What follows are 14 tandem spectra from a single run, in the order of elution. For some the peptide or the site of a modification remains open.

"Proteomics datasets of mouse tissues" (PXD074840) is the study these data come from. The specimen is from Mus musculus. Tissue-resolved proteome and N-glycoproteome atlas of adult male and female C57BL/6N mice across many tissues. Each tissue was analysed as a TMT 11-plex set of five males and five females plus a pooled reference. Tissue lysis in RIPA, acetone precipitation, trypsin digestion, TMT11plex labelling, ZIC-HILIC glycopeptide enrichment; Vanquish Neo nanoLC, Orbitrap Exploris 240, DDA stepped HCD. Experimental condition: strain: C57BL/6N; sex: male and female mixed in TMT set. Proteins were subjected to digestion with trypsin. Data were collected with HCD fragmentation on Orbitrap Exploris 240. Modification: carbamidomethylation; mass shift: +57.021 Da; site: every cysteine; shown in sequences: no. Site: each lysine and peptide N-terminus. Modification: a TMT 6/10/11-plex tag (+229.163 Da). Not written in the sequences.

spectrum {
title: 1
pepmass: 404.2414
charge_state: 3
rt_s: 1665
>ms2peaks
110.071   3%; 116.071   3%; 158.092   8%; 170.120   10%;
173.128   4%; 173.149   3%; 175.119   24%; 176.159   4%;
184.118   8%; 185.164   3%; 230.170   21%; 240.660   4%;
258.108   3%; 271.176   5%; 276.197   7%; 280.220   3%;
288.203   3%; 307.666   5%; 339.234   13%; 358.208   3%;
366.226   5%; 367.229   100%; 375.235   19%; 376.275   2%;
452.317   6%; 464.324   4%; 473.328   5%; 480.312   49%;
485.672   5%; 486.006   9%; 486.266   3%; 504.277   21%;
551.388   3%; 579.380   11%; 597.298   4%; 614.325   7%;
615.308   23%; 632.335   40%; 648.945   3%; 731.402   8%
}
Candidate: HLVQESLR
Assignment confidence: 99%
Close rivals: nothing close
Chemical formula: C50[13C]4H92N15[15N]O15
Calculated mass: 1209.7033 Da
Precursor mass error: -0.7 ppm
Share of listed intensity explained: 84%
Residues whose order the peaks leave open: none
Peaks accounted for: 367.23 b1; 480.31 b2; 632.34 y5; 175.12 y1; 615.31 y5-NH3; 230.17 cleaved tag; 504.28 y4; 375.24 y3; 339.23 a1; 579.38 b3; 184.12 b1 2+; 158.09 y1-NH3; 731.40 y6; 614.33 y5-H2O; 452.32 a2; 307.67 y5-H2O 2+; 271.18 y2-NH3; 240.66 b2 2+; 486.27 y4-H2O; 358.21 y3-NH3; 288.20 y2; 110.07 imm H; 258.11 int(QE); 551.39 a3

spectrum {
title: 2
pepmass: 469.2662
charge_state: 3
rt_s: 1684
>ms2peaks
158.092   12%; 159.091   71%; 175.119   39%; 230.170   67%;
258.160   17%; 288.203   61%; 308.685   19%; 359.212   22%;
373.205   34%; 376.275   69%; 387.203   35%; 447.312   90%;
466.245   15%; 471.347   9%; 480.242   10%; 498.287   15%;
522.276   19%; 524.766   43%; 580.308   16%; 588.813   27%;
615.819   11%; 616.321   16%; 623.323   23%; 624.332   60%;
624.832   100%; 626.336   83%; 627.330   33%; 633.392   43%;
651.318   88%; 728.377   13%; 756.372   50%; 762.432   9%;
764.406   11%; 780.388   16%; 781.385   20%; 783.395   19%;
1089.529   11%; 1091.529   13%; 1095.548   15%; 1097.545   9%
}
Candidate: EREEWAK
Assignment confidence: 99%
Close rivals: nothing close
Chemical formula: C57[13C]8H102N14[15N]2O18
Calculated mass: 1404.7767 Da
Precursor mass error: +0.0 ppm
Share of listed intensity explained: 44%
Residues whose order the peaks leave open: none
Peaks accounted for: 447.31 y2; 159.09 imm W; 376.28 y1; 230.17 cleaved tag; 756.37 b4-NH3; 633.39 y3; 387.20 b4 2+; 373.21 y4-NH3 2+; 627.33 b3-NH3; 359.21 b1; 308.69 y3-NH3 2+; 258.16 b2 2+; 498.29 b2-NH3; 480.24 b5 2+; 762.43 y4

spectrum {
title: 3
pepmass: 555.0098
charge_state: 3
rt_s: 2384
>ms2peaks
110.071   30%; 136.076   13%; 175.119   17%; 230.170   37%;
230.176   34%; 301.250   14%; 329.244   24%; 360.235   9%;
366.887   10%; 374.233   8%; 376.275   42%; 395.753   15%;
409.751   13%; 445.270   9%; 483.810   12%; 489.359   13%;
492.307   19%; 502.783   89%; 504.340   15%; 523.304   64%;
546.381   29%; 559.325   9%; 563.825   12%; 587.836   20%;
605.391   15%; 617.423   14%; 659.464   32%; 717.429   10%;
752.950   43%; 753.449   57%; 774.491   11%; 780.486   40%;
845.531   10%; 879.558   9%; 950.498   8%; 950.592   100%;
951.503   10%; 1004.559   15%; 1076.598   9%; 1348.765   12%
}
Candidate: KCAADLGLK
Assignment confidence: 99%
Close rivals: nothing close
Chemical formula: C65[13C]12H134N15[15N]3O19S
Calculated mass: 1662.0107 Da
Precursor mass error: -1.9 ppm
Share of listed intensity explained: 36%
Residues whose order the peaks leave open: none
Peaks accounted for: 502.78 b5 2+; 376.28 y1; 230.17 cleaved tag; 659.46 y4; 546.38 y3; 587.84 b7 2+; 1004.56 b5; 489.36 y2; 409.75 b3 2+; 774.49 y5; 845.53 y6; 1076.60 y8; 445.27 b4 2+; 559.33 b6 2+; 374.23 b2 2+

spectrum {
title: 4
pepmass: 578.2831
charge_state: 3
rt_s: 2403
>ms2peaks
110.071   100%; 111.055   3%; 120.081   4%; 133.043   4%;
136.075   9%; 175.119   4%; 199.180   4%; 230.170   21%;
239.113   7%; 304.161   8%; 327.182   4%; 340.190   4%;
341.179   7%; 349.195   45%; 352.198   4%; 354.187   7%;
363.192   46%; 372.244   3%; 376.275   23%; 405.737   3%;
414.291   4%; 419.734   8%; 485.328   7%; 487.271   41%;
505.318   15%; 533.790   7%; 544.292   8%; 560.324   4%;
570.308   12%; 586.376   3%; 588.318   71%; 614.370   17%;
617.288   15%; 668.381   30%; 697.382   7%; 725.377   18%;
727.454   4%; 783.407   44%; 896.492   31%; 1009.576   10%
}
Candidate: IAAELNCDPTDER
Assignment confidence: 90%
Close rivals: nothing close
Chemical formula: C68[13C]4H118N19[15N]O27S
Calculated mass: 1731.8301 Da
Precursor mass error: -1.5 ppm
Share of listed intensity explained: 13%
Residues whose order the peaks leave open: I1-A2, N6-D8, P9-D11
Peaks accounted for: 230.17 cleaved tag; 614.37 b4; 617.29 y5; 304.16 y2; 485.33 b3; 175.12 y1; 414.29 b2; 133.04 imm C(cam); 727.45 b5; 586.38 a4
Further peaks fit a co-eluting peptide: AADTHLIDYEK [z=3] - 372.24 b2; 376.28 y1; 487.27 b3; 505.32 y2; 588.32 b4; 668.38 y3; 725.38 b5; 783.41 y4; 896.49 y5; 1009.58 y6

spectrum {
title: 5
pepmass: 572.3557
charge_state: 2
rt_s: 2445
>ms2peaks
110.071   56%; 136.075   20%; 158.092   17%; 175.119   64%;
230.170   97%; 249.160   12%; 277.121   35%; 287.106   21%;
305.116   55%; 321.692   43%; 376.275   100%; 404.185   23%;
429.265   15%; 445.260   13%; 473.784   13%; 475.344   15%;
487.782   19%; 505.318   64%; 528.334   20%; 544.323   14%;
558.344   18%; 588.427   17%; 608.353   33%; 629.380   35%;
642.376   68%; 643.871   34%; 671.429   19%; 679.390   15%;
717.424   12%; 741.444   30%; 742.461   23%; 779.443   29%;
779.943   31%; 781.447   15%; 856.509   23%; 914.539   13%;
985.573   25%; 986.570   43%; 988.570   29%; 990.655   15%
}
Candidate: GAAVTLNIR
Assignment confidence: 95%
Close rivals: nothing close
Chemical formula: C47[13C]4H91N14[15N]O14
Calculated mass: 1142.6974 Da
Precursor mass error: -0.5 ppm
Share of listed intensity explained: 24%
Residues whose order the peaks leave open: G1-A3
Peaks accounted for: 230.17 cleaved tag; 175.12 y1; 629.38 b5; 742.46 b6; 856.51 b7; 528.33 b4; 158.09 y1-NH3; 429.27 b3

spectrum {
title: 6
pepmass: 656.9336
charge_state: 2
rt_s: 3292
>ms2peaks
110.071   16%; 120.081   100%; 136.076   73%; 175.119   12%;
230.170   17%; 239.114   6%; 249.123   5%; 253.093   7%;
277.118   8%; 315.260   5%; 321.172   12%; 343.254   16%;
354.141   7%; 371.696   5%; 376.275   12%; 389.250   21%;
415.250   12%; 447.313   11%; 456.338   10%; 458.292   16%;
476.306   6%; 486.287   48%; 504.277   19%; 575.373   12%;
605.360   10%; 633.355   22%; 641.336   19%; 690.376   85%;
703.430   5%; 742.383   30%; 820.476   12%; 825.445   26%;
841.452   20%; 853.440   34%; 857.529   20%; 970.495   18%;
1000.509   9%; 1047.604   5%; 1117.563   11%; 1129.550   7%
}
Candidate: LIPAAIEK
Assignment confidence: 90%
Close rivals: nothing close
Chemical formula: C56[13C]8H111N11[15N]2O15
Calculated mass: 1311.8532 Da
Precursor mass error: -0.4 ppm
Share of listed intensity explained: 10%
Residues whose order the peaks leave open: P3-E7
Peaks accounted for: 857.53 y6; 230.17 cleaved tag; 343.25 b1; 376.28 y1; 456.34 b2; 315.26 a1
Further peaks fit a co-eluting peptide: GAGAFGYFEVTHDITR [z=3] - 175.12 y1; 389.25 y3; 415.25 b3; 486.29 b4; 504.28 y4; 633.36 b5; 641.34 y5; 690.38 b6; 742.38 y6; 841.45 y7; 853.44 b7; 970.50 y8; 1000.51 b8; 1117.56 y9; 1129.55 b9

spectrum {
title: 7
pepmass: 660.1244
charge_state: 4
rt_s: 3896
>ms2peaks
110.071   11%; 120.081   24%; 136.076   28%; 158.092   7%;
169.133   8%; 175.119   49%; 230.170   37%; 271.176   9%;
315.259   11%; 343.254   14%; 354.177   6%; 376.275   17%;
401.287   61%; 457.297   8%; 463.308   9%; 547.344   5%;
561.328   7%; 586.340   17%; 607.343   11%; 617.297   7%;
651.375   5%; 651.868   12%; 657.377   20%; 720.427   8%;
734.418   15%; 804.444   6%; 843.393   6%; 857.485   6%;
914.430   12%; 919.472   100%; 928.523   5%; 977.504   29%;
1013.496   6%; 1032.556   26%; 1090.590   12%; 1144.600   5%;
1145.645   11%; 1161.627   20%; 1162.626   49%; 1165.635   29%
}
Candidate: EEEPEAVLPGAQPTLISAISK
Assignment confidence: 90%
Close rivals: nothing close
Chemical formula: C112[13C]8H199N25[15N]2O38
Calculated mass: 2636.4678 Da
Precursor mass error: +0.2 ppm
Share of listed intensity explained: 13%
Residues whose order the peaks leave open: E1-E3, P4-E5, L8-I19
Peaks accounted for: 230.17 cleaved tag; 376.28 y1; 914.43 b6; 463.31 y2; 617.30 b3; 843.39 b5; 1013.50 b7
Further peaks fit a co-eluting peptide: INEAFDLLR [z=2] - 175.12 y1; 401.29 y3; 457.30 b2; 586.34 b3; 657.38 b4; 734.42 y6; 804.44 b5; 919.47 b6; 977.50 y8; 1032.56 b7; 1145.65 b8

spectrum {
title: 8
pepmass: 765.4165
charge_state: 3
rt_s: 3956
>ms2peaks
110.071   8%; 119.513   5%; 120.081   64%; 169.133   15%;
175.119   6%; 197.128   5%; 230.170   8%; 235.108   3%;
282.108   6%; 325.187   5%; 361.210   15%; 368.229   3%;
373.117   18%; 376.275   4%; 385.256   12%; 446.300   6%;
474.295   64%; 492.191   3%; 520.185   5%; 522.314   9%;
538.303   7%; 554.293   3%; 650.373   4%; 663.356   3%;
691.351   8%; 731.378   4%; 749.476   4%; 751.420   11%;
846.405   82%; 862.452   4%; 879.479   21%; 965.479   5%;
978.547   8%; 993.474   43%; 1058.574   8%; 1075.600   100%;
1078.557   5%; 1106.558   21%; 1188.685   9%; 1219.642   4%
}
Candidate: MIPCDFLIPVQTQHPIR
Assignment confidence: 99%
Close rivals: nothing close
Chemical formula: C101[13C]4H169N26[15N]O26S2
Calculated mass: 2293.2278 Da
Precursor mass error: -0.1 ppm
Share of listed intensity explained: 96%
Residues whose order the peaks leave open: P15-I16
Peaks accounted for: 1075.60 y9; 846.41 b5; 120.08 imm F; 474.30 b2; 993.47 b6; 879.48 y7; 1106.56 b7; 373.12 int(PCD); 361.21 b1; 169.13 int(PV-CO); 385.26 y3; 751.42 y6; 1188.69 y10; 522.31 y4; 230.17 cleaved tag; 978.55 y8; 1058.57 y9-NH3; 110.07 imm H; 691.35 int(PVQTQH); 538.30 y9 2+; 175.12 y1; 446.30 a2; 197.13 int(PV); 325.19 int(PVQ); 965.48 a6; 520.19 int(PCDF); 1078.56 a7; 731.38 b4; 650.37 y5; 862.45 y14 2+; 1219.64 b8; 368.23 y3-NH3; 554.29 int(PVQTQ)

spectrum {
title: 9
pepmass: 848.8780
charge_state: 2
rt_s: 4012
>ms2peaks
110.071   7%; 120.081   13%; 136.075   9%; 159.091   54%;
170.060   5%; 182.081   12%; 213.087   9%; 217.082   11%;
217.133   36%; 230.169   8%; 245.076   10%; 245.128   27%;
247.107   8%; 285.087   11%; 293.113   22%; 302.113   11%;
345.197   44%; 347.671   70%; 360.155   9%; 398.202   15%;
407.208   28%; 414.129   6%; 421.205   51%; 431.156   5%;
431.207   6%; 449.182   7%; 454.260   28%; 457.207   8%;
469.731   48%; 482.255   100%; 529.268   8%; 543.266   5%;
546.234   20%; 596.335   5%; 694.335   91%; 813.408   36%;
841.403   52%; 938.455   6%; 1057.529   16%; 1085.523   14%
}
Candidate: DHPDFPFWDEY
Assignment confidence: 99%
Close rivals: nothing close
Chemical formula: C79[13C]4H102N15[15N]O23
Calculated mass: 1695.7408 Da
Precursor mass error: +0.4 ppm
Share of listed intensity explained: 83%
Residues whose order the peaks leave open: P3-D4, W8-E10
Peaks accounted for: 482.26 b2; 694.34 b4; 159.09 imm W; 841.40 b5; 421.21 b5 2+; 469.73 b6 2+; 345.20 b1; 217.13 int(FP-CO); 813.41 a5; 454.26 a2; 245.13 int(FP); 293.11 y2-H2O; 546.23 int(PFWD); 1057.53 a7; 1085.52 b7; 120.08 imm F; 182.08 y1; 217.08 int(DE-CO); 302.11 int(WD); 245.08 int(DE); 360.16 int(PDF); 136.08 imm Y; 213.09 int(PD); 230.17 cleaved tag; 457.21 int(PDFP); 110.07 imm H; 449.18 int(FWD); 431.21 int(PFW); 938.46 b6; 543.27 b7 2+; 431.16 int(WDE)

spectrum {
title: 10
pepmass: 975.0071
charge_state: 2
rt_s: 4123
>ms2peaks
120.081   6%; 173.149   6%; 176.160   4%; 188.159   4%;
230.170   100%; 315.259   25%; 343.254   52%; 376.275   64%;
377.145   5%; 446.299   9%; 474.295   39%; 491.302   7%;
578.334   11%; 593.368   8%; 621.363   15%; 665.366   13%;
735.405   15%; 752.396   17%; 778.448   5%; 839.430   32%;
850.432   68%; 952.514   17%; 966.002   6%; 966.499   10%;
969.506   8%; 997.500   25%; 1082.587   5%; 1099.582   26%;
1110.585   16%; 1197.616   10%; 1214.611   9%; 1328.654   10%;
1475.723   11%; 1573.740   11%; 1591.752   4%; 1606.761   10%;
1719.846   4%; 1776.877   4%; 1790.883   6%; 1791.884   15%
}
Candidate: LMFNDFLSSSSDK
Assignment confidence: 99%
Close rivals: nothing close
Chemical formula: C81[13C]8H139N17[15N]2O27S
Calculated mass: 1948.0018 Da
Precursor mass error: -1.1 ppm
Share of listed intensity explained: 93%
Residues whose order the peaks leave open: none
Peaks accounted for: 230.17 cleaved tag; 850.43 b5; 376.28 y1; 343.25 b1; 474.30 b2; 839.43 y6; 1099.58 y8; 315.26 a1; 997.50 b6; 752.40 y5; 952.51 y7; 1110.59 b7; 621.36 b3; 735.41 b4; 665.37 y4; 1475.72 y11; 578.33 y3; 1573.74 b12; 1606.76 y12; 966.50 prec-NH3 2+; 1328.65 y10; 1197.62 b8; 446.30 a2; 1214.61 y9; 593.37 a3; 969.51 a6; 491.30 y2; 966.00 prec-H2O 2+; 120.08 imm F; 1082.59 a7; 377.15 int(FND)

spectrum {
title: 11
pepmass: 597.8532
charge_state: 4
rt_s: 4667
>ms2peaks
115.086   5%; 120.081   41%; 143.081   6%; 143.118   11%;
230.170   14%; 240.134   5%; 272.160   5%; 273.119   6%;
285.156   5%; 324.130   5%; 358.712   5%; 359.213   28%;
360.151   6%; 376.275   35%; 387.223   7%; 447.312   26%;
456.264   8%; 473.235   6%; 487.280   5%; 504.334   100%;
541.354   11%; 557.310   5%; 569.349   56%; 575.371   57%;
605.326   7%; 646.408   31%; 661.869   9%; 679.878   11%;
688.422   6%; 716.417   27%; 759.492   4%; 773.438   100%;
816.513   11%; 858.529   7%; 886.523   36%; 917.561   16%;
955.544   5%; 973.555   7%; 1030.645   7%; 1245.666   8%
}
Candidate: EPLFGISTGNIITGLAAGAK
Assignment confidence: 99%
Close rivals: nothing close
Chemical formula: C103[13C]8H184N24[15N]2O31
Calculated mass: 2387.3830 Da
Precursor mass error: +0.3 ppm
Share of listed intensity explained: 90%
Residues whose order the peaks leave open: T8-N10
Peaks accounted for: 504.33 y3; 773.44 b5; 575.37 y4; 569.35 b3; 120.08 imm F; 886.52 b6; 376.28 y1; 646.41 y5; 359.21 b1; 716.42 b4; 447.31 y2; 917.56 y8; 230.17 cleaved tag; 816.51 y7; 541.35 a3; 1245.67 b10; 456.26 b2; 858.53 a6; 973.56 b7; 1030.65 y9; 360.15 int(STGN); 273.12 int(TGN); 688.42 a4; 143.08 int(AA); 285.16 int(GNI); 955.54 b7-H2O; 115.09 int(AA-CO); 272.16 int(ITG); 759.49 y6

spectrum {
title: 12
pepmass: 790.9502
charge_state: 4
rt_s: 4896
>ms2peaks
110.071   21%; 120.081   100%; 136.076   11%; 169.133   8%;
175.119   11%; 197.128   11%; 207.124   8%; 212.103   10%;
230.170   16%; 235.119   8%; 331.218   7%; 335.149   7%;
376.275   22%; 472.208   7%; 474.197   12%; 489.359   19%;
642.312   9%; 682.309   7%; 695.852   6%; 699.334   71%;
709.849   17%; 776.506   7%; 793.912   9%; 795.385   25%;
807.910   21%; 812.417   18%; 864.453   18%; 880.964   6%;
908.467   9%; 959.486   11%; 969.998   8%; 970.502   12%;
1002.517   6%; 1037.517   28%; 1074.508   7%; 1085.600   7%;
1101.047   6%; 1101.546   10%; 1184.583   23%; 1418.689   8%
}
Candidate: LSLNEEGIPHNPMVNAGAIVVSSLIK
Assignment confidence: 60%
Close rivals: nothing close
Peaks accounted for: 376.28 y1; 110.07 imm H; 489.36 y2; 230.17 cleaved tag; 776.51 y5; 1085.60 b8; 880.96 b14 2+

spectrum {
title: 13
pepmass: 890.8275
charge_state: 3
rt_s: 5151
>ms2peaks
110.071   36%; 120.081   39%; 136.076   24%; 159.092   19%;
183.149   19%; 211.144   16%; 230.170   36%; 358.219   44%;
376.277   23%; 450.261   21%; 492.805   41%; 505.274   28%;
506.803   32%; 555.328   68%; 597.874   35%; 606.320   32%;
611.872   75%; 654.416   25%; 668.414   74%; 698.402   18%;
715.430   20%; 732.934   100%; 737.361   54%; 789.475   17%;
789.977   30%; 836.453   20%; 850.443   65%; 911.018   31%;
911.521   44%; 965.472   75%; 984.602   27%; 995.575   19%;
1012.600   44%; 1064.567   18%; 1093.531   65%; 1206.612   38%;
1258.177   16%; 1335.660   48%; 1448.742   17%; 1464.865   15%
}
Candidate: TLRDPSLPLLELQDIMTSVSGR
Assignment confidence: 99%
Close rivals: nothing close
Chemical formula: C113[13C]4H201N30[15N]O37S
Calculated mass: 2669.4625 Da
Precursor mass error: -0.7 ppm
Share of listed intensity explained: 80%
Residues whose order the peaks leave open: T1-D4, P5-S6, S18-R22
Peaks accounted for: 732.93 b11 2+; 965.47 y9; 611.87 b9 2+; 668.41 b10 2+; 555.33 b8 2+; 850.44 y8; 1093.53 y10; 737.36 y7; 1335.66 y12; 1012.60 b7; 358.22 b4 2+; 911.52 b14 2+ isotope; 1206.61 y11; 230.17 cleaved tag; 506.80 b7 2+; 606.32 y6; 911.02 b14 2+; 789.98 b12 2+ isotope; 505.27 y5; 984.60 a7; 450.26 b6 2+; 715.43 b4; 995.58 b7-NH3; 183.15 int(LP-CO); 698.40 b4-NH3; 789.48 b12 2+; 1448.74 y13; 211.14 int(LP); 1464.87 b11

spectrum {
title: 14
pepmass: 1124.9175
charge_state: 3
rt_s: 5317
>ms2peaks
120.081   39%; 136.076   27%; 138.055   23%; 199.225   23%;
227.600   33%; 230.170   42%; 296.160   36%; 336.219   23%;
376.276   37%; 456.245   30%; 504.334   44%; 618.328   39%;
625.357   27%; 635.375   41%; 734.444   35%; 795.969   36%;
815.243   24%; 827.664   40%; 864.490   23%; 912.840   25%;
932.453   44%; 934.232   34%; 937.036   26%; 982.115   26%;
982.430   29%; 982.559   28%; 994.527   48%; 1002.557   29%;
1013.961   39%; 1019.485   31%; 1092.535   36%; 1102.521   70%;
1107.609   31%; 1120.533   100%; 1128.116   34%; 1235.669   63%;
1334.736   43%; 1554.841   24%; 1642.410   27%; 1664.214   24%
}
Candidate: SVSDGQESTPPTPAPTSGIVGALMEVMQK
Assignment confidence: 90%
Close rivals: nothing close
Chemical formula: C139[13C]8H244N34[15N]2O49S2
Calculated mass: 3371.7358 Da
Precursor mass error: -1.5 ppm
Share of listed intensity explained: 54%
Residues whose order the peaks leave open: S1-D4, G5-E7, P10-I19, G21-A22, M24-E25
Peaks accounted for: 1120.53 b9; 1102.52 b9-H2O; 1235.67 y9; 994.53 y6; 932.45 b7; 504.33 y2; 1334.74 y10; 230.17 cleaved tag; 635.38 y3; 618.33 b4; 376.28 y1; 1092.54 a9; 296.16 int(TPP); 734.44 y4; 1019.49 b8; 1107.61 y7; 456.25 int(PTSGI)